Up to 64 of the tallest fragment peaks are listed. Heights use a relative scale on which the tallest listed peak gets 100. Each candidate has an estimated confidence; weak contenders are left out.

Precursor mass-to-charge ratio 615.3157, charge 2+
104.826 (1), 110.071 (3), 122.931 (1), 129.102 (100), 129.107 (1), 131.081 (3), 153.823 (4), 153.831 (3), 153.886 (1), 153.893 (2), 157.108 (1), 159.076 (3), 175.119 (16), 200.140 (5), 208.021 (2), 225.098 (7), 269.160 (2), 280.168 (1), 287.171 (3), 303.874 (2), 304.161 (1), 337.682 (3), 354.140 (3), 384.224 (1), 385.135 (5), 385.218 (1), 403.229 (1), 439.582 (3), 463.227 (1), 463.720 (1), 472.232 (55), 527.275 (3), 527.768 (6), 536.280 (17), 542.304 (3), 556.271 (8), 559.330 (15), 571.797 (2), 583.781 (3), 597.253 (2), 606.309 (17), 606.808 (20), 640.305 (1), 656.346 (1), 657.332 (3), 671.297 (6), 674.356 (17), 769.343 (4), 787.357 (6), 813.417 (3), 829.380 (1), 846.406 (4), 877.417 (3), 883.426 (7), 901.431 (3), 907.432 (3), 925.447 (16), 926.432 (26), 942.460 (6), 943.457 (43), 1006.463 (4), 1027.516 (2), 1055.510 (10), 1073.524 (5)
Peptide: SAKPGDDVRER [0.99]
Calculated monoisotopic mass: 1228.6160 Da
Mass error: +0.7 ppm
Share of listed intensity explained: 64%
Backbone bonds with an ion: 8 of 10
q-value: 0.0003
Protein match: Succinyl-CoA:3-ketoacid coenzyme A transferase 1, mitochondrial (OXCT1, P55809)
Location: 294-304
Measured neutral mass: 1228.617 Da
Order taken from the database: G5-D6, V8-R9
Peak annotations:
175.119  y1
304.161  y2
559.330  y4
674.356  y5
337.682  y5++
846.406  y7
943.457  y8
472.232  y8++
536.280  y9++
571.797  y10++
159.076  b2
287.171  b3
384.224  b4
556.271  b6
671.297  b7
1055.510  b10
157.108  y1-H2O
542.304  y4-NH3
656.346  y5-H2O
657.332  y5-NH3
829.380  y7-NH3
925.447  y8-H2O
926.432  y8-NH3
463.227  y8-H2O++
463.720  y8-NH3++
527.275  y9-H2O++
527.768  y9-NH3++
269.160  b3-H2O
131.081  a2
1027.516  a10
606.309  prec-H2O++
200.140  AK internal
385.135  PGDD internal
385.218  VRE internal
640.305  PGDDVR internal
606.808  prec-H2O++ iso1

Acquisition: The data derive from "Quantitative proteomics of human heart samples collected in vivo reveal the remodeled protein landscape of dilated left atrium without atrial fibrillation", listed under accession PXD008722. Species of origin: Homo sapiens. Recorded for this sample: material: right atrium biopsy; clinical group: mitral valve regurgitation; fraction: 7. The proteins underwent trypsin digestion. Which instrument and fragmentation? Q Exactive and HCD.